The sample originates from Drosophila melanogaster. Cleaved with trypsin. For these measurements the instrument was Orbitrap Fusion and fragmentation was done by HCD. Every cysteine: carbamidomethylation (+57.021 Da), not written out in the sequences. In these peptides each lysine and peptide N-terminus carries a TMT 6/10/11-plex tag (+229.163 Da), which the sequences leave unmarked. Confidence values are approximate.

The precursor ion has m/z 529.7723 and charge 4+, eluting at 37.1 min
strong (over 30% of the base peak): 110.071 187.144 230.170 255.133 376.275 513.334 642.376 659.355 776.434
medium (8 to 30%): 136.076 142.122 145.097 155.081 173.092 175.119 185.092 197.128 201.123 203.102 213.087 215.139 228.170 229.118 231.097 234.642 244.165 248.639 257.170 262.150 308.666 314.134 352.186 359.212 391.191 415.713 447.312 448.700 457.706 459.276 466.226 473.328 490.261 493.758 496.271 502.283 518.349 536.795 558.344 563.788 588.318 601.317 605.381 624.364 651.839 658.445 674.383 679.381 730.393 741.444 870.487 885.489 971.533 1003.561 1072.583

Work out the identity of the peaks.
  376.275 y1 +K
  447.312 y2 +A
  518.349 y3 +A
  605.381 y4 +S
  308.666 b3++ +RDD
  415.713 b5++ +VD
  493.758 b7++ +VG
  466.226 b11+++
  563.788 b9-H2O++
  110.071 imm(H)
  230.170 tag ion

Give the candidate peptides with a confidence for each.
RDDVDVGASHDDSAAK (prob. 99%)

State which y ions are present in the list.
y1, y2, y3 and y4.

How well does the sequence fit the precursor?
The theoretical m/z is 529.7722, which gives an error of +0.1 ppm.

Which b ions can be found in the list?
b3, b5, b7 and b11.

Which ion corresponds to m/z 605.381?
The signal at m/z 605.381 corresponds to y4, namely the last 4 residues (SAAK), charge 1+.